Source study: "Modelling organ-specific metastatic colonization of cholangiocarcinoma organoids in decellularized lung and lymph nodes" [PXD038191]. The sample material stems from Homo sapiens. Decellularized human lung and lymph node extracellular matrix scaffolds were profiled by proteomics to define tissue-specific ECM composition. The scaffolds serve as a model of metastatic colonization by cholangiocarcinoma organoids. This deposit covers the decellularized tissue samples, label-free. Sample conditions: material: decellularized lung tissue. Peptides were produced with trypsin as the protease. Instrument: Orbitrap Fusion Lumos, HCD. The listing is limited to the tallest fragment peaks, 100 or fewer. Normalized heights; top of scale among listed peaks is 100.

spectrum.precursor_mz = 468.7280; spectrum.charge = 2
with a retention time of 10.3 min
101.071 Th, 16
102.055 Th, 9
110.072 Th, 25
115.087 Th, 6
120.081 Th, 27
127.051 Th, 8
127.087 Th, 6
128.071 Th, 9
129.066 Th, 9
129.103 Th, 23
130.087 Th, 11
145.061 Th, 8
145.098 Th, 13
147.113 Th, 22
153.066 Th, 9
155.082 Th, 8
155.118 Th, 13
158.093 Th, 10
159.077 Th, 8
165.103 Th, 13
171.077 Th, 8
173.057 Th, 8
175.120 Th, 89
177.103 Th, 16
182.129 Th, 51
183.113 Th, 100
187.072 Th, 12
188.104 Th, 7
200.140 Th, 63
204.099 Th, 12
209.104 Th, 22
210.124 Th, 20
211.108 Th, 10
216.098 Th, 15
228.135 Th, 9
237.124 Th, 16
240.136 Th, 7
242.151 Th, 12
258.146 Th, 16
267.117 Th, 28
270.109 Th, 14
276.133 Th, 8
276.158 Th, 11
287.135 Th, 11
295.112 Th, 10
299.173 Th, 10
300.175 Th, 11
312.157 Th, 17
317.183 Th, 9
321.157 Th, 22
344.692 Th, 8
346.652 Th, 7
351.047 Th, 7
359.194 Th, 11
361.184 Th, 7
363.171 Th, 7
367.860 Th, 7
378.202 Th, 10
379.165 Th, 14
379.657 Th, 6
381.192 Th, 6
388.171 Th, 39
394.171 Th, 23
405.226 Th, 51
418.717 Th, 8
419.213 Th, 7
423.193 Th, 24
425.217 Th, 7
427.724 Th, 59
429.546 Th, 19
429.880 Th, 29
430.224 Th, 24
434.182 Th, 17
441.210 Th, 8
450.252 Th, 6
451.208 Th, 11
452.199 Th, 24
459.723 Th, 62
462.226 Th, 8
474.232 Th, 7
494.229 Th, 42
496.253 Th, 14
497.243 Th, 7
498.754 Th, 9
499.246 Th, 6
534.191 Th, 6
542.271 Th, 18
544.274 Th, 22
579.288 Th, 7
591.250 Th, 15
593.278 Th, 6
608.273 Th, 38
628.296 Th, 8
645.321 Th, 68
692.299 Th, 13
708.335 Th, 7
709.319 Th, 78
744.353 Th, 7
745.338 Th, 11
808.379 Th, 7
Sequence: QVTNAM(ox)EK - very high
Modifications: oxidation on M6 | Calculated monoisotopic mass: 935.4382 Da | Precursor error: +3.4 ppm | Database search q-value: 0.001 | Protein: Collagen alpha-6(VI) chain (COL6A6, A6NMZ7) | Position in protein: 1242-1249 | Protein's organism: Homo sapiens | Precursor neutral mass: 935.441 Da | Cleavage: one end was not made by the enzyme
Fragment ions: a1 (101.07) | imm. E (102.06) | y1-H2O (129.10) | y1-NH3 (130.09) | y1 (147.11) | a2 (200.14) | b2-H2O (210.12) | b2-NH3 (211.11) | b2 (228.14) | y2-H2O (258.15) | y2 (276.16) | int. TNA (287.14) | b3-NH3 (312.16) | y6-NH3++ (346.65) | y3-CH4SO (359.19) | y3 (423.19) | b4-H2O (425.22) | precursor-H2O++ (459.72) | y4 (494.23) | b5-H2O (496.25) | y5-CH4SO (544.27) | y5-NH3 (591.25) | y5 (608.27) | y6-CH4SO (645.32) | y6-NH3 (692.30) | y6 (709.32)